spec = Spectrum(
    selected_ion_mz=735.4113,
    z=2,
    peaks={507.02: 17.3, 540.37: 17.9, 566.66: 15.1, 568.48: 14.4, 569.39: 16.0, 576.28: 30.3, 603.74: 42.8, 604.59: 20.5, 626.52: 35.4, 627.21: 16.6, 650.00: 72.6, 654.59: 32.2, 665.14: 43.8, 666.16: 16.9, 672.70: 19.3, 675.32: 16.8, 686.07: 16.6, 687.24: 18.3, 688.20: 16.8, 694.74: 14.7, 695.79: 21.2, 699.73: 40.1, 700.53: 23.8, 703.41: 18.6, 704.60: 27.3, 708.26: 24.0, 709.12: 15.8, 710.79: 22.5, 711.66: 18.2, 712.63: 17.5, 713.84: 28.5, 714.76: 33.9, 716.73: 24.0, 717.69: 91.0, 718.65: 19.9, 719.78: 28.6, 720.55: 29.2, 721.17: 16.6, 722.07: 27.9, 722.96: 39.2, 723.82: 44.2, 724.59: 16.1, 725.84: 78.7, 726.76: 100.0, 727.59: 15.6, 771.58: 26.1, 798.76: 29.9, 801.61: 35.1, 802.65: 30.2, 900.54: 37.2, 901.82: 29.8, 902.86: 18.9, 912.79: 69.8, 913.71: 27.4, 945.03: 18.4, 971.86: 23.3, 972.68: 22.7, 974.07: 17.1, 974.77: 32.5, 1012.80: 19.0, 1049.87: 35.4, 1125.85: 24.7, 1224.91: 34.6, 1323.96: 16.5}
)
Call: SMTTHNVGALLVVK - 99%
PTMs: none
Molecular formula: C64H112N18O19S
Monoisotopic mass: 1468.8072 Da
Error: +0.6 ppm
Intensity explained: 28%
Cleavages seen: 10 of 13
Neutral mass: 1468.808 Da
Order not fixed by the main ion series: S1-M2, G8-L10
Ion assignments: y(7) 699.73, y(8) +V 798.76, y(9) +N 912.79, y(10) +H 1049.87, y(11)^2+ +T 576.28, y(12)^2+ +T 626.52, b(7) 771.58, b(10) +GAL 1012.80, b(11) +L 1125.85, b(12) +V 1224.91, b(13) +V 1323.96, b(5)-18 540.37, prec-18^2+ 726.76, y(7) M+1 700.53, y(9) M+1 913.71

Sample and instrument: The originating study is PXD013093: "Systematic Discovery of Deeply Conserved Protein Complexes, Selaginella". The sample was prepared from Selaginella moellendorffii. Conditions of this sample: run type: fraction series; material: green tissue; extract: native protein extract, size exclusion chromatography; fraction: SEC fraction 20. Cleaved with trypsin. For these measurements the instrument was Orbitrap Fusion Lumos. Low-resolution MS/MS; allow 0.5 m/z on fragment masses.